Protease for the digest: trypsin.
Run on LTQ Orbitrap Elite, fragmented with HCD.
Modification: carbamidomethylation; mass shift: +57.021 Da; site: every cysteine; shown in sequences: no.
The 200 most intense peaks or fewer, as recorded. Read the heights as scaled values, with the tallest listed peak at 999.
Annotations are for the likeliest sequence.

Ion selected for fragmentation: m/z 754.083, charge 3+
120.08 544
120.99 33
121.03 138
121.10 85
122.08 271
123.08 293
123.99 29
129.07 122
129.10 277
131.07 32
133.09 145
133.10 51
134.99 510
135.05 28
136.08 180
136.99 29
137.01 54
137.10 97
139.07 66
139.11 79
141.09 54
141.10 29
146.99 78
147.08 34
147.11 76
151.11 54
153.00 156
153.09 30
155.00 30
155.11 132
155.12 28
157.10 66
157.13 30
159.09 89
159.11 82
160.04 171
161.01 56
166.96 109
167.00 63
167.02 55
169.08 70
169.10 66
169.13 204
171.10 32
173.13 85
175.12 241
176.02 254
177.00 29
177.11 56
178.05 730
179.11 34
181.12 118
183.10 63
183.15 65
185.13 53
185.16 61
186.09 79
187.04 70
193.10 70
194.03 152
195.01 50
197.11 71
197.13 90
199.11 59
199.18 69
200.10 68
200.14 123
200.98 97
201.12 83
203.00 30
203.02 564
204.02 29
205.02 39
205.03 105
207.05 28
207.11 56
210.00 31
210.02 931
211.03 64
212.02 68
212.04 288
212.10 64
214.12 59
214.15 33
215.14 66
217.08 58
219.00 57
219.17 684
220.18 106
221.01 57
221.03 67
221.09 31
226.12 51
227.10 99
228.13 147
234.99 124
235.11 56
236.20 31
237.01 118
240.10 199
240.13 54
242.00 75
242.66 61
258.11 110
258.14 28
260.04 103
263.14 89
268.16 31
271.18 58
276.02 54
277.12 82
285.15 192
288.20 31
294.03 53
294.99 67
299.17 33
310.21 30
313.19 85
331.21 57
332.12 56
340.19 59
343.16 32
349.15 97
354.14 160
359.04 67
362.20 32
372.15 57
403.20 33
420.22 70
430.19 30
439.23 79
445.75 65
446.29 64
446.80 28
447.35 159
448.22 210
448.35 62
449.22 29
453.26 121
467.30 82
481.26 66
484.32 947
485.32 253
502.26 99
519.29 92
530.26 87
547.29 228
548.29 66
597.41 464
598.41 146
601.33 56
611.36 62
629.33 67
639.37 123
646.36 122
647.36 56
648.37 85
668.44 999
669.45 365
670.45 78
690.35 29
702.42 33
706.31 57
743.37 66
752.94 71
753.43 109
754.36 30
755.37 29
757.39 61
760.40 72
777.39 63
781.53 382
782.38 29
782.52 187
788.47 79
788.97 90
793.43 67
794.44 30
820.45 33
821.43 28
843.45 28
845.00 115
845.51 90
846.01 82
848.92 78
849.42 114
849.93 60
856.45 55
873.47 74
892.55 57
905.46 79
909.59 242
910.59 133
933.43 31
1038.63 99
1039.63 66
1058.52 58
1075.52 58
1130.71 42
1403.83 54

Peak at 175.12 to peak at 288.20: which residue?
A residue mass of 113.08, that of leucine or isoleucine (L/I), matches the observed gap of 113.08.

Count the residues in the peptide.
The peptide has 20 residues.

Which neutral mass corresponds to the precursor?
First m/z − 1.00728, then × 3: 2259.227 Da.

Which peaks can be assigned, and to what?
ion	m/z
immonium F	120.08
a2	129.10
immonium Y	136.08
b2	157.10
y1	175.12
y4^2	242.66
y2-17	271.18
b3	285.15
y2	288.20
LPV internal	310.21
VVN internal	313.19
NLD internal	343.16
GQY internal	349.15
a4	420.22
NLDS internal	430.19
b4	448.22
b4 iso1	449.22
y4-17	467.30
y4	484.32
y4 iso1	485.32
a5	519.29
b5-17	530.26
b5	547.29
b5 iso1	548.29
y5	597.41
y5 iso1	598.41
b6-17	629.33
b6	646.36
b6 iso1	647.36
y6	668.44
y6 iso1	669.45
y6 iso2	670.45
b7-17	743.37
b7	760.40
y7	781.53
y7 iso1	782.52
b8-17	856.45
b8	873.47
y8-17	892.55
y8	909.59
y8 iso1	910.59
y9	1038.63
y9 iso1	1039.63
b10-17	1058.52
b10	1075.52

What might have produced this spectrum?
* VGQYVVNLDSFEQLALPVLR (prob. 99%)

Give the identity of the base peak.
That peak, m/z 668.44, is y6: the last 6 residues (ALPVLR), charge 1+.

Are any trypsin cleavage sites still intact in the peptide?
It has none.

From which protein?
Cancer-related nucleoside-triphosphatase homolog (Ntpcr, Q9CQA9), residues 78 to 97.

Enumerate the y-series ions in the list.
y1, y2, y4, y5, y6, y7, y8 and y9.